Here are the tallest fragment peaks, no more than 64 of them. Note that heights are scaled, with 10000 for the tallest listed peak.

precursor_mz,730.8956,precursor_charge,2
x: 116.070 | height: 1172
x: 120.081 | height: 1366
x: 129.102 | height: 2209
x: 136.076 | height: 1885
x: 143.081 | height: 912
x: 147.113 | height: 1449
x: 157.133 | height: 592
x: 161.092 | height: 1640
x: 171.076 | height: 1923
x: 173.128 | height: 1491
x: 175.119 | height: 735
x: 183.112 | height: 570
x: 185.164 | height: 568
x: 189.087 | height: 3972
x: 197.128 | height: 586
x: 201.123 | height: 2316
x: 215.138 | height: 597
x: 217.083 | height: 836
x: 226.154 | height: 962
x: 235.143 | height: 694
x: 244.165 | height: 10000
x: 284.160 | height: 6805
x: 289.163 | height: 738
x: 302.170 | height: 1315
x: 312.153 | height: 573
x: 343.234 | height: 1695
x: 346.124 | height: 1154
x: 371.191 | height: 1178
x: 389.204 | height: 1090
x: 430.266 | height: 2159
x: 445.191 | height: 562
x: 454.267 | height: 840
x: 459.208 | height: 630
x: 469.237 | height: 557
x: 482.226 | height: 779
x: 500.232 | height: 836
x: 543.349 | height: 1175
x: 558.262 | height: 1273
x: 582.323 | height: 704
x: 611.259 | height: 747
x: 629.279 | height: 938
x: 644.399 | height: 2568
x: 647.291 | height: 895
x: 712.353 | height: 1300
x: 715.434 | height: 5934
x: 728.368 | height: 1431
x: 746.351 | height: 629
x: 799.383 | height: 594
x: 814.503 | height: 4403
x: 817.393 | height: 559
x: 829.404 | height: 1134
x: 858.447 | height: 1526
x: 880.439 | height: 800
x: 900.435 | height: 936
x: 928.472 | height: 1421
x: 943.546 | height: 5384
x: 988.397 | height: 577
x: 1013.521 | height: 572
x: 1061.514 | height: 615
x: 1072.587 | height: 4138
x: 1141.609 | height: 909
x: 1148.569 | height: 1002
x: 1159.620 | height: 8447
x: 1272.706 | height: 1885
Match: STLSEEVATISVPK
Confidence in the match: 99%
PTMs: none
Monoisotopic mass: 1459.7770 Da
Precursor error: -0.2 ppm
Explained intensity: 78%
Residues whose order the peaks leave open: S1-T2
Explained peaks:
x: 116.070 | height: 1172 | annotation: ?
x: 120.081 | height: 1366 | annotation: ?
x: 129.102 | height: 2209 | annotation: y1-H2O
x: 136.076 | height: 1885 | annotation: ?
x: 143.081 | height: 912 | annotation: ?
x: 147.113 | height: 1449 | annotation: y1
x: 157.133 | height: 592 | annotation: ?
x: 161.092 | height: 1640 | annotation: a2
x: 171.076 | height: 1923 | annotation: b2-H2O
x: 173.128 | height: 1491 | annotation: int. LS-CO
x: 175.119 | height: 735 | annotation: ?
x: 183.112 | height: 570 | annotation: int. LS-H2O
x: 185.164 | height: 568 | annotation: ?
x: 189.087 | height: 3972 | annotation: b2
x: 197.128 | height: 586 | annotation: int. VP
x: 201.123 | height: 2316 | annotation: int. LS
x: 215.138 | height: 597 | annotation: int. TL
x: 217.083 | height: 836 | annotation: int. SE
x: 226.154 | height: 962 | annotation: y2-H2O
x: 235.143 | height: 694 | annotation: ?
x: 244.165 | height: 10000 | annotation: y2
x: 284.160 | height: 6805 | annotation: b3-H2O
x: 289.163 | height: 738 | annotation: ?
x: 302.170 | height: 1315 | annotation: b3
x: 312.153 | height: 573 | annotation: ?
x: 343.234 | height: 1695 | annotation: y3
x: 346.124 | height: 1154 | annotation: int. SEE
x: 371.191 | height: 1178 | annotation: b4-H2O
x: 389.204 | height: 1090 | annotation: b4
x: 430.266 | height: 2159 | annotation: y4
x: 445.191 | height: 562 | annotation: int. SEEV
x: 454.267 | height: 840 | annotation: ?
x: 459.208 | height: 630 | annotation: int. LSEE
x: 469.237 | height: 557 | annotation: ?
x: 482.226 | height: 779 | annotation: ?
x: 500.232 | height: 836 | annotation: b5-H2O
x: 543.349 | height: 1175 | annotation: y5
x: 558.262 | height: 1273 | annotation: ?
x: 582.323 | height: 704 | annotation: ?
x: 611.259 | height: 747 | annotation: ?
x: 629.279 | height: 938 | annotation: b6-H2O
x: 644.399 | height: 2568 | annotation: y6
x: 647.291 | height: 895 | annotation: b6
x: 712.353 | height: 1300 | annotation: ?
x: 715.434 | height: 5934 | annotation: y7
x: 728.368 | height: 1431 | annotation: ?
x: 746.351 | height: 629 | annotation: b7
x: 799.383 | height: 594 | annotation: b8-H2O
x: 814.503 | height: 4403 | annotation: y8
x: 817.393 | height: 559 | annotation: b8
x: 829.404 | height: 1134 | annotation: ?
x: 858.447 | height: 1526 | annotation: ?
x: 880.439 | height: 800 | annotation: ?
x: 900.435 | height: 936 | annotation: b9-H2O
x: 928.472 | height: 1421 | annotation: ?
x: 943.546 | height: 5384 | annotation: y9
x: 988.397 | height: 577 | annotation: ?
x: 1013.521 | height: 572 | annotation: b10-H2O
x: 1061.514 | height: 615 | annotation: ?
x: 1072.587 | height: 4138 | annotation: y10
x: 1141.609 | height: 909 | annotation: y11-H2O
x: 1148.569 | height: 1002 | annotation: ?
x: 1159.620 | height: 8447 | annotation: y11
x: 1272.706 | height: 1885 | annotation: y12

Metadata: Proteolytic enzyme: trypsin. Measured on Orbitrap Exploris 480 (HCD).